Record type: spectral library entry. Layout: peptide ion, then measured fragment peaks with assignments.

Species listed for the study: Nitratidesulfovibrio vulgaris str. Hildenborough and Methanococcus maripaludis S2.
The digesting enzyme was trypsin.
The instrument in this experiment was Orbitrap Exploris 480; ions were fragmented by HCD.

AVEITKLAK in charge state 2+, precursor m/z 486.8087
[
110.071,47
129.102,72 "y1-18"
130.087,17 "y1-17"
143.118,92 "a2"
147.113,32 "y1"
171.113,45 "b2"
186.124,14
204.136,11
235.120,12
284.650,47
294.156,14
300.156,14 "b3"
301.188,59
331.235,15 "y3"
341.195,12
352.162,14
392.751,23 "y7-18(2+)"
401.756,13 "y7(2+)"
420.236,16
438.247,16
451.291,14 "y8(2+)"
452.226,25
455.207,26
481.591,12
483.202,46
560.379,27 "y5"
568.291,55
594.337,32
596.287,100
673.464,35 "y6"
695.386,16
709.371,21
734.394,17
752.406,44
766.392,18
784.499,13 "y7-18"
787.458,24
802.505,94 "y7"
906.455,11
924.466,13
]
Probability: 0.99